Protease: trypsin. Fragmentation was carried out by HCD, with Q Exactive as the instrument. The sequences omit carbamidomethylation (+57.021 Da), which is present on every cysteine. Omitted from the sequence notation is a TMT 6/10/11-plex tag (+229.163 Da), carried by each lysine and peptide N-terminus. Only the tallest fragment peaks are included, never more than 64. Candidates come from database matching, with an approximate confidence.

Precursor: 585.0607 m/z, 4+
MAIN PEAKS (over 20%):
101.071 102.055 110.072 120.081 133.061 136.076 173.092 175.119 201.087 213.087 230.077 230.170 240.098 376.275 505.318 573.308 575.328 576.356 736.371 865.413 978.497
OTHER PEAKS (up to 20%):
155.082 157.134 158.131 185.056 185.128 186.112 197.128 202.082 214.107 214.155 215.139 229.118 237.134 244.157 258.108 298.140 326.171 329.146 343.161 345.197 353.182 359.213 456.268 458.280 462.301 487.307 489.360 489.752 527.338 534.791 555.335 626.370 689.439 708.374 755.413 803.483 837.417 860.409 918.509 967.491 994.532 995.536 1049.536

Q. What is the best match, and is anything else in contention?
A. DLDYELAEQLDNIAEK
Confidence: 99%

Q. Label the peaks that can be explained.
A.
y1	376.28
y2	505.32
y3	576.36
y4	689.44
y5	803.48
y6	918.51
b1	345.20
b2	458.28
b3	573.31
b4	736.37
b5	865.41
b6	978.50
b7	1049.54
y2-H2O	487.31
y2-H2O^2+	244.16
a4	708.37
a5	837.42
int LA-CO	157.13
int AE-CO	173.09
int LA	185.13
int AE	201.09
int DN-CO	202.08
int LD	229.12
int DN	230.08
int EQ-H2O	240.10
int EQ	258.11
int AEQ	329.15
int LDN	343.16
imm. Q	101.07
imm. E	102.06
imm. Y	136.08
tag ion	230.17

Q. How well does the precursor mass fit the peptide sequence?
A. m/z (calc) = 585.0611; error = -0.7 ppm.

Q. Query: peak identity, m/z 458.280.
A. The signal at m/z 458.280 is annotated b2: the first 2 residues (DL), charge 1+.